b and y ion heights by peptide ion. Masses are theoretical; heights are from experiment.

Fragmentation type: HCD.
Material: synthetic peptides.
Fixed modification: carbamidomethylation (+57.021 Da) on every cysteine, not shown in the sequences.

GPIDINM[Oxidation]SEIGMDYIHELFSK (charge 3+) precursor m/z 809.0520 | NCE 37
147.113 | 16 [y1+]
155.081 | 100 [b2+]
234.145 | 26 [y2+]
268.166 | 16 [b3+]
380.703 | 8 [y6++]
381.213 | 25 [y3+]
383.193 | 43 [b4+]
494.297 | 16 [y4+]
496.277 | 6 [b5+]
610.320 | 3 [b6+]
623.340 | 19 [y5+]
670.321 | 6 [y11++]
726.863 | 3 [y12++]
757.355 | 3 [b7+]
760.399 | 46 [y6+]
873.483 | 13 [y7+]
973.430 | 4 [b9+]
1036.546 | 11 [y8+]
1143.535 | 3 [b11+]
1151.573 | 13 [y9+]
1282.614 | 6 [y10+]
1339.635 | 28 [y11+]
1452.719 | 9 [y12+]
1581.762 | 3 [y13+]
1668.794 | 3 [y14+]

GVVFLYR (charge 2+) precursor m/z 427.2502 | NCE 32
157.097 | 25 [b2+]
175.119 | 22 [y1+]
256.166 | 8 [b3+]
299.671 | 1 [y4++]
338.182 | 15 [y2+]
451.266 | 47 [y3+]
598.335 | 100 [y4+]
697.403 | 65 [y5+]

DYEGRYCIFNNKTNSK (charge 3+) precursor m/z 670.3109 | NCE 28
147.113 | 23 [y1+]
234.145 | 15 [y2+]
279.098 | 46 [b2+]
348.188 | 8 [y3+]
403.212 | 8 [y7++]
449.235 | 31 [y4+]
472.682 | 23 [b7++]
476.746 | 23 [y8++]
577.330 | 15 [y5+]
691.373 | 23 [y6+]
801.396 | 62 [y13++]
805.416 | 54 [y7+]
865.918 | 100 [y14++]
944.357 | 46 [b7+]
952.485 | 38 [y8+]
1057.441 | 54 [b8+]
1204.509 | 8 [b9+]

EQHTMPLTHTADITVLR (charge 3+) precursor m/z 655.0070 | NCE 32
175.119 | 29 [y1+]
258.108 | 9 [b2+]
288.203 | 6 [y2+]
362.658 | 2 [b6++]
387.271 | 6 [y3+]
395.167 | 29 [b3+]
488.319 | 20 [y4+]
496.215 | 11 [b4+]
513.291 | 38 [y9++]
538.253 | 6 [b9++]
563.814 | 18 [y10++]
588.777 | 3 [b10++]
601.403 | 53 [y5+]
620.356 | 5 [y11++]
627.255 | 15 [b5+]
668.883 | 67 [y12++]
681.809 | 3 [b12++]
716.430 | 42 [y6+]
734.403 | 27 [y13++]
784.927 | 15 [y14++]
787.467 | 77 [y7+]
837.392 | 5 [b7+]
838.409 | 2 [b15++]
853.456 | 17 [y15++]
888.515 | 100 [y8+]
917.486 | 2 [y16++]
938.440 | 6 [b8+]
1025.574 | 24 [y9+]
1126.621 | 12 [y10+]
1239.706 | 3 [y11+]
1336.758 | 14 [y12+]

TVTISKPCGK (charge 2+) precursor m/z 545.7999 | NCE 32
147.113 | 5 [y1+]
201.123 | 46 [b2+]
204.134 | 3 [y2+]
302.171 | 22 [b3+]
338.676 | 3 [y6++]
364.165 | 3 [y3+]
395.218 | 6 [y7++]
445.742 | 54 [y8++]
461.218 | 61 [y4+]
495.276 | 8 [y9++]
589.313 | 11 [y5+]
676.345 | 65 [y6+]
789.429 | 26 [y7+]
890.476 | 100 [y8+]

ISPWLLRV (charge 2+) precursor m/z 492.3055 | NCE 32
201.123 | 12 [b2+]
274.187 | 3 [y2+]
343.721 | 2 [y5++]
387.271 | 14 [y3+]
392.247 | 100 [y6++]
435.763 | 5 [y7++]
500.355 | 52 [y4+]
686.435 | 57 [y5+]
783.488 | 53 [y6+]
870.520 | 13 [y7+]